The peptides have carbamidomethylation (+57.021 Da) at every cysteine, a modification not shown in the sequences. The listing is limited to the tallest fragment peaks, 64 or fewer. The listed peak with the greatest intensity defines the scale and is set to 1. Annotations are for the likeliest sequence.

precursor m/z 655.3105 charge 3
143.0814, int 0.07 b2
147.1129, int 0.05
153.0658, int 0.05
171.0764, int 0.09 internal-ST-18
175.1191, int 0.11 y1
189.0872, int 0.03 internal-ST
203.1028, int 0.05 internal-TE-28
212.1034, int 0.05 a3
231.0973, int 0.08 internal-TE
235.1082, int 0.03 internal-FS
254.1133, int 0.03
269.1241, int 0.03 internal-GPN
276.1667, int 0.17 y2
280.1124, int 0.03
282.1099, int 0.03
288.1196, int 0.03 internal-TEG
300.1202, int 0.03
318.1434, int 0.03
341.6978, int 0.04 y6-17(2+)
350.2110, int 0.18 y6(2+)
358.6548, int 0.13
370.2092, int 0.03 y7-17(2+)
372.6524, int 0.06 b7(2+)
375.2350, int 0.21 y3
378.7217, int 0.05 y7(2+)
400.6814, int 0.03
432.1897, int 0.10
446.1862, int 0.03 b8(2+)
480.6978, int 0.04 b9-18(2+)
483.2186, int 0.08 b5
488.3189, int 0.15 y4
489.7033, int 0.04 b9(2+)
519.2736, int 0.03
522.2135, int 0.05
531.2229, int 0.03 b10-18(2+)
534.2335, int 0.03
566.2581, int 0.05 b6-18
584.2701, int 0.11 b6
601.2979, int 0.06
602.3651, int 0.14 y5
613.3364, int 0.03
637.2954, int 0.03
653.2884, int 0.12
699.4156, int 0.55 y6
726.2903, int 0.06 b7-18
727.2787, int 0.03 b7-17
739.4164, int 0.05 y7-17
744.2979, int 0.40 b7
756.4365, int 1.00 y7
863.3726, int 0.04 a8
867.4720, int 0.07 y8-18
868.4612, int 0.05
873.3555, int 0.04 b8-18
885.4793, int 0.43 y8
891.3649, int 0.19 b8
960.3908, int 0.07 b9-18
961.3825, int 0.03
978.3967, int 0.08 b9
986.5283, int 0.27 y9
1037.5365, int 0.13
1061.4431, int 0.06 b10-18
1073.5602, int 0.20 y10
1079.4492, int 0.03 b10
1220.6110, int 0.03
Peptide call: AAD(-18.01)KDTCFSTEGPNLVTR - tentative, 40%; AADKD(-18.01)TCFSTEGPNLVTR - tentative, 40%; AADKDT(-18.01)CFSTEGPNLVTR - doubtful, 10%
Protein match: Albumin (Alb, P07724); Location: 585-602; Protein's organism: Mus musculus

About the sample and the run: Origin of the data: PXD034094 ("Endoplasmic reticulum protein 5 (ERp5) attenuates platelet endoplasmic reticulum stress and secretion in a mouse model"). Derived from Mus musculus. Sample details: genotype: wild type; material: platelet releasate; treatment: thrombin 0.5 U/ml; time: 5 min; sex: male. Protein cleavage by trypsin. Acquisition: HCD on Q Exactive HF.